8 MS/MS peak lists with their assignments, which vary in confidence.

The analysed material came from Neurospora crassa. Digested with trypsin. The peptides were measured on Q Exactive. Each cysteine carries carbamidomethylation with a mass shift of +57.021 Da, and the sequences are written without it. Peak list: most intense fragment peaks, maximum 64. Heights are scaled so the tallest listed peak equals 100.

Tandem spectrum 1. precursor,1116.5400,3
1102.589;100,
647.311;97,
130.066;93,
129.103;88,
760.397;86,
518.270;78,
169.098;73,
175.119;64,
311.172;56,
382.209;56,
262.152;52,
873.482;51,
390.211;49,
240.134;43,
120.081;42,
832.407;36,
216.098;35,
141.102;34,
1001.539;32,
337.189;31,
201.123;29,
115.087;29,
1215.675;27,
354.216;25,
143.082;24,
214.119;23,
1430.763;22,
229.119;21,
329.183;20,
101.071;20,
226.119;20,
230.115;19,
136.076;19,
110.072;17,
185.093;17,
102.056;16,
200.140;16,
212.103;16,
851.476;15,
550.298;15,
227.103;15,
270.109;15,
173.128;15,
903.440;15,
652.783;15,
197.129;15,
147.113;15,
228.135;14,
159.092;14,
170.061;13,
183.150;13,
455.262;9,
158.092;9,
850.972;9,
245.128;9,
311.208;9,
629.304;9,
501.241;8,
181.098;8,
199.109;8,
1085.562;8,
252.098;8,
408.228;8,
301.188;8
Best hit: AAAPAPASTAS[Phospho]PSSGNVEASLSQITQLLEQQSR [moderate]; or AAAPAPAS[Phospho]TASPSSGNVEASLSQITQLLEQQSR [very weak]; or AAAPAPAST[Phospho]ASPSSGNVEASLSQITQLLEQQSR [very weak]; or AAAPAPASTASPS[Phospho]SGNVEASLSQITQLLEQQSR [very weak]
The peaks do not settle the modification site.
Assigned peaks under the best match:
y1 +R	175.119
y2 +S	262.152
y3 +Q	390.211
y4 +Q	518.270
y5 +E	647.311
y6 +L	760.397
y7 +L	873.482
y8 +Q	1001.539
y9 +T	1102.589
y10 +I	1215.675
y12 +SQ	1430.763
b2 +AA	143.082
b3 +A	214.119
b4 +P	311.172
b5 +A	382.209
b7 +PA	550.298
y1-NH3	158.092
y2-NH3	245.128
y4-NH3	501.241
y5-H2O	629.304
y9-NH3	1085.562
a2	115.087
a5	354.216
internal AP-CO	141.102
internal AP	169.098
internal SL-CO	173.128
internal PS	185.093
internal SL	201.123
internal TQ-H2O	212.103
internal SQ	216.098
internal VE	229.119
internal TQ	230.115
internal AAP	240.134
internal LSQ	329.183
internal APAP	337.189
imm Q	101.071
imm E	102.056

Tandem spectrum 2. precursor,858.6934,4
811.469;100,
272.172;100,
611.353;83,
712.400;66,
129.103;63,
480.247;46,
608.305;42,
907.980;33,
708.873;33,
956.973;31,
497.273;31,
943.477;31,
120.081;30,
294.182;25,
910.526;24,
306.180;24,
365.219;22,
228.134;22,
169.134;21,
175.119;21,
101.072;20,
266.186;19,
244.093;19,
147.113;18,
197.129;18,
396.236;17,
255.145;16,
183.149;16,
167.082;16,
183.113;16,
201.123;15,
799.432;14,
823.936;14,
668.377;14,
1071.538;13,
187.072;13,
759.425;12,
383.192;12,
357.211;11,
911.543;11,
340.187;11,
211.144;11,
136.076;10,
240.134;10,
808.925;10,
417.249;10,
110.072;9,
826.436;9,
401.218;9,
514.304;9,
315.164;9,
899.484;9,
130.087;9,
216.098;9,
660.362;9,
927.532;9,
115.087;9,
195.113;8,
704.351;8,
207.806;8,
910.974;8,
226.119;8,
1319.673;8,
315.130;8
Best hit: KNS[Phospho]ILTQNEPQRAPSPAPPVADQVVTPIEPR as its M+2 isotope [weak]; or KNSILTQNEPQRAPS[Phospho]PAPPVADQVVTPIEPR as its M+2 isotope [very weak]; or KNSILT[Phospho]QNEPQRAPSPAPPVADQVVTPIEPR as its M+2 isotope [very weak]
The peaks do not settle the modification site.
Assigned peaks under the best match:
y1 +R	175.119
y2 +P	272.172
y3 +E	401.218
y4 +I	514.304
y5 +P	611.353
y5++	306.180
y6 +T	712.400
y7 +V	811.469
y8 +V	910.526
y14++	759.425
b17++	956.973
y2-NH3	255.145
y4-NH3	497.273
b2-NH3	226.119
b15-H3PO4++	823.936
b17-H3PO4++	907.980
internal PV-CO	169.134
internal VT-H2O	183.113
internal PI-CO	183.149
internal AD	187.072
internal PP	195.113
internal PV	197.129
internal VT	201.123
internal PI	211.144
internal NE-CO	216.098
internal QV	228.134
internal NE	244.093
internal PPV	294.182
internal ADQ	315.130
internal PIE	340.187
internal APPV	365.219
internal PVAD	383.192
internal PPVAD	480.247
internal PPVADQ	608.305
imm Q	101.072

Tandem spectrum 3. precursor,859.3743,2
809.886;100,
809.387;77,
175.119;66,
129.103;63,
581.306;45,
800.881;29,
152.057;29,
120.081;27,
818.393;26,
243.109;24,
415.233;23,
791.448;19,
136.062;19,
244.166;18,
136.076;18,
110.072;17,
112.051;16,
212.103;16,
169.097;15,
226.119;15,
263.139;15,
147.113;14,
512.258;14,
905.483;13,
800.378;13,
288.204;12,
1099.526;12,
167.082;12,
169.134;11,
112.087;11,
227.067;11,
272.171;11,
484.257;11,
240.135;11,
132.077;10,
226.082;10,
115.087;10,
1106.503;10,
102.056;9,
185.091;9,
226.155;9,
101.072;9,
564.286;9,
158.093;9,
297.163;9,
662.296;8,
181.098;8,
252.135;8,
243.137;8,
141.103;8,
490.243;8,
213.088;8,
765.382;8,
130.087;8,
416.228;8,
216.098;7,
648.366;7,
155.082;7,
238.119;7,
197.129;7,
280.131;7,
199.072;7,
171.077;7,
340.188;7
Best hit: TNSY[Phospho]HENPLPPPDR as its M+1 isotope [weak]; or TNS[Phospho]YHENPLPPPDR as its M+1 isotope [very weak]
The peaks do not settle the modification site.
Assigned peaks under the best match:
y1 +R	175.119
y4 +PPD	484.257
y5 +P	581.306
y7 +PL	791.448
y8 +N	905.483
b2 +TN	216.098
y1-NH3	158.093
y5-NH3	564.286
b2-NH3	199.072
p-H3PO4++	809.886
imm E	102.056
imm H	110.072
imm R-NH3	112.087
imm Y	136.076

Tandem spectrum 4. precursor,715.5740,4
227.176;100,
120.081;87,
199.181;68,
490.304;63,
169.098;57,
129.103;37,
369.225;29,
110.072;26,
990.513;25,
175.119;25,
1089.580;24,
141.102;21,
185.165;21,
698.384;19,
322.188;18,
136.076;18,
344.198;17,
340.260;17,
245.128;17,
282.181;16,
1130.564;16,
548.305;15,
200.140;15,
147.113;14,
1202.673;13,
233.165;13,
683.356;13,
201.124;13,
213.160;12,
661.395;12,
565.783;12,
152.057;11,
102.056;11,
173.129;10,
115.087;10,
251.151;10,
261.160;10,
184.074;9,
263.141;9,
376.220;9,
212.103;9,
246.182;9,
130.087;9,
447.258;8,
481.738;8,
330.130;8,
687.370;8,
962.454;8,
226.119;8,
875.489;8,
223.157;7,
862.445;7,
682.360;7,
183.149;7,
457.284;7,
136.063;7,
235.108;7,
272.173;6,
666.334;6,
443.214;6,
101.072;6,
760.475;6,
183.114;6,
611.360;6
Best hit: HIKPGVGGEN[Deamidated]GES[Phospho]AAEDGDFISLEPPR [moderate]
Assigned peaks:
y1 +R	175.119
y2 +P	272.173
y3 +P	369.225
y5 +LE	611.360
y6 +S	698.384
b2 +HI	251.151
b9	875.489
b10 +N[Deamidated]	990.513
a2	223.157
imm E	102.056
imm H	110.072
imm F	120.081

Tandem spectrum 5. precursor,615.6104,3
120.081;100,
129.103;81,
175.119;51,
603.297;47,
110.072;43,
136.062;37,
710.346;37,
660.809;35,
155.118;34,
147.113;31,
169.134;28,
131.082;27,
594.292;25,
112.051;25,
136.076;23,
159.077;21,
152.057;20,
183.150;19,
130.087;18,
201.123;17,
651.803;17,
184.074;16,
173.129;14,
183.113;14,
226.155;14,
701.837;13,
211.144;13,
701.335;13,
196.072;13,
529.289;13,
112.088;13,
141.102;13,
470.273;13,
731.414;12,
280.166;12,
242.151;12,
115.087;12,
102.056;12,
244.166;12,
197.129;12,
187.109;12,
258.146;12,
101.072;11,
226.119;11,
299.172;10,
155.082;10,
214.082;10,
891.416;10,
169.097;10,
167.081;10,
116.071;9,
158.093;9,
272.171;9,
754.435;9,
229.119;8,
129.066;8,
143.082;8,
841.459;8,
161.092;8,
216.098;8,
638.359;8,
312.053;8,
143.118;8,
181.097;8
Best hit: GS[Phospho]SIVDGTRPHSTMYR as its M+1 isotope [weak]; or GSS[Phospho]IVDGTRPHSTMYR as its M+1 isotope [weak]
The peaks do not settle the modification site.
Assigned peaks under the best match:
y1 +R	175.119
y7	891.416
y10++ +GTR	603.297
y11++ +D	660.809
y12++ +V	710.346
y1-NH3	158.093
y10-H2O++	594.292
y11-H2O++	651.803
y12-H2O++	701.335
y12-NH3++	701.837
b3-H3PO4	214.082
imm H	110.072
imm R-NH3	112.088
imm Y	136.076

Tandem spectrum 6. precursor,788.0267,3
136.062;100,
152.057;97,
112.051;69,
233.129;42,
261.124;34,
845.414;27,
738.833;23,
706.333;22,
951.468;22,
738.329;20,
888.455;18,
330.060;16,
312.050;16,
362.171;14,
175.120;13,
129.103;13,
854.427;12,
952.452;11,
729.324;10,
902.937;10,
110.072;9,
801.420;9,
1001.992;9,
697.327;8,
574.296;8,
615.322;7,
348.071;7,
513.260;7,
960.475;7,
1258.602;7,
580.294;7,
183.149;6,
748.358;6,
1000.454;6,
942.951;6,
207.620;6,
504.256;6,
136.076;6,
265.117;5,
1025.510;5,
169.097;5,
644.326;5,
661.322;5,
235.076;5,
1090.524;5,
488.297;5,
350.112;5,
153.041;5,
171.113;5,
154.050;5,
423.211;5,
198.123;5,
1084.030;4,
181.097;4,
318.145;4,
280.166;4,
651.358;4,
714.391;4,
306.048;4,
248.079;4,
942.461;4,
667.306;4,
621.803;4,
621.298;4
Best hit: PYTPPSHRS[Phospho]PASSAPSSPSQSR as its M+1 isotope [moderate]; or PYTPPS[Phospho]HRSPASSAPSSPSQSR as its M+1 isotope [very weak]
The peaks do not settle the modification site.
Assigned peaks under the best match:
y1 +R	175.120
y5	574.296
y6 +S	661.322
y7 +S	748.358
y8 +P	845.414
y8++	423.211
y11 +SSA	1090.524
y13 +PA	1258.602
y19++	1000.454
y19+++	667.306
b2 +PY	261.124
b3 +T	362.171
y13-NH3++	621.298
y17-H3PO4++	854.427
y18-H3PO4++	902.937
y19-H3PO4++	951.468
y20-H3PO4++	1001.992
a2	233.129
imm H	110.072
imm Y	136.076
y13-NH3++ isotope	621.803

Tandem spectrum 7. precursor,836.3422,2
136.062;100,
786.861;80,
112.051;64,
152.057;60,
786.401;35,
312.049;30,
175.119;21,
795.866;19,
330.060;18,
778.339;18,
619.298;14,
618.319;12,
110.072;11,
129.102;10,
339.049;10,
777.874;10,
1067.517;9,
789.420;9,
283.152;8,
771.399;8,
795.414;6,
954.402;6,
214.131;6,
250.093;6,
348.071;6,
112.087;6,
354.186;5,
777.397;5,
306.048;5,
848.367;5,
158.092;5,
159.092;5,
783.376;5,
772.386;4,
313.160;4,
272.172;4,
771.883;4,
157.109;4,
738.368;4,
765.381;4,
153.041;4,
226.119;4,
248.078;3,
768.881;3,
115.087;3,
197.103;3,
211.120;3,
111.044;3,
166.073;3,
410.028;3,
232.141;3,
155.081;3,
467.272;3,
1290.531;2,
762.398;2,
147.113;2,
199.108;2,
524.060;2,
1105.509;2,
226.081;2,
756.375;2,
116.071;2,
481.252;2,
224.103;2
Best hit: RGS[Phospho]AAGNEGGDNSWGR as its M+1 isotope [strong]
Assigned peaks:
y1 +R	175.119
y2 +G	232.141
y5 +NSW	619.298
y8 +GGD	848.367
y13	1290.531
b2 +RG	214.131
y1-H2O	157.109
y1-NH3	158.092
b2-NH3	197.103
b3-H3PO4	283.152
b4-H3PO4	354.186
b11-H3PO4	954.402
p-H3PO4++	786.861
imm R-NH3	112.087
imm W	159.092

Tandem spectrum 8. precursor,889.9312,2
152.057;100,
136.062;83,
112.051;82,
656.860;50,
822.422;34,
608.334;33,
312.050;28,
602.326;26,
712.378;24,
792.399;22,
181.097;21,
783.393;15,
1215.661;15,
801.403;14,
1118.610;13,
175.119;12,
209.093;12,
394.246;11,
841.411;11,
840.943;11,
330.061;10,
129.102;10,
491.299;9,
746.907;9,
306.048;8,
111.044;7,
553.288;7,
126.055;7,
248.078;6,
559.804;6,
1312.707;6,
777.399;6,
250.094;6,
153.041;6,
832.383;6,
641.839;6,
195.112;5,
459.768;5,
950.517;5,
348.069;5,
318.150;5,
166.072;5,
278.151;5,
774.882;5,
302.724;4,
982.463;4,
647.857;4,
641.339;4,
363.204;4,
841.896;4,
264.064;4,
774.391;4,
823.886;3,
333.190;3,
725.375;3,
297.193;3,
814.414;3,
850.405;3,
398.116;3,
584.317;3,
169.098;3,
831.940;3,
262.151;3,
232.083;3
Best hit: STPT[Phospho]PPPAKPTAPSHGR [moderate]; or S[Phospho]TPTPPPAKPTAPSHGR [very weak]; or ST[Phospho]PTPPPAKPTAPSHGR [very weak]
The peaks do not settle the modification site.
Assigned peaks under the best match:
y1 +R	175.119
y5	553.288
y7 +TA	725.375
y8 +P	822.422
y9 +K	950.517
y11 +PA	1118.610
y11++	559.804
y12 +P	1215.661
y12++	608.334
y13 +P	1312.707
y13++	656.860
y13-H2O++	647.857
y15-H3PO4++	746.907
p-H3PO4++	840.943
internal PAK	297.193
internal PPPA	363.204
internal PPAK	394.246
internal PPPAK	491.299